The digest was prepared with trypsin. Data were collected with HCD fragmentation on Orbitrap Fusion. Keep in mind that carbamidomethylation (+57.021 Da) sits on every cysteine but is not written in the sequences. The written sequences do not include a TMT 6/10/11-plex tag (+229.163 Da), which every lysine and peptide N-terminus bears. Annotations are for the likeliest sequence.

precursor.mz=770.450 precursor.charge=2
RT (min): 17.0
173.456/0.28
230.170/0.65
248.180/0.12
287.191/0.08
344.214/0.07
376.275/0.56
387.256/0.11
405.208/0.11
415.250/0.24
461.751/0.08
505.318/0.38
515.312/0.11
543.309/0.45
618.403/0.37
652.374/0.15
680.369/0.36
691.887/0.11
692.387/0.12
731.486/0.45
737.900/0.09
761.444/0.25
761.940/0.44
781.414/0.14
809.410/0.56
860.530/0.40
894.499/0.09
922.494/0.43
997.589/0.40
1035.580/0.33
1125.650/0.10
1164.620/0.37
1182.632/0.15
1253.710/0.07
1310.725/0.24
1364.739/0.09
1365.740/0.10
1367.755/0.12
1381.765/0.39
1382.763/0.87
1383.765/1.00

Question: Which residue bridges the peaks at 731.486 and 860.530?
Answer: The gap comes to 129.044. The residue that fits is glutamate (E), residue mass 129.043.

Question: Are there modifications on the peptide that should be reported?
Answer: No, there is none to report.

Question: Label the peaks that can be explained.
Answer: cleaved tag at 230.170; b6 at 809.410; y1 at 376.275; b4 at 543.309; y4 at 731.486; precursor-NH3++ at 761.940; b7 at 922.494; y5 at 860.530; y6 at 997.589; y2 at 505.318; y3 at 618.403; b9 at 1164.620; b5 at 680.369; b8 at 1035.580; precursor-H2O++ at 761.444; b3 at 415.250; a5 at 652.374; a6 at 781.414; b6++ at 405.208; a3 at 387.256; a4 at 515.312; y7 at 1125.650; a7 at 894.499; b1 at 287.191; b7++ at 461.751; y9 at 1253.710; b2 at 344.214

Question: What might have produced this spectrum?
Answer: GGAQHELLEK, 99%

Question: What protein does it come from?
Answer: Uncharacterized protein C1orf202 (C1orf202, A0A1W2PPE3), residues 12 to 21.

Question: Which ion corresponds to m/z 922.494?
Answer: The ion observed at m/z 922.494 is b7. It represents the first 7 residues (GGAQHEL), charge 1+.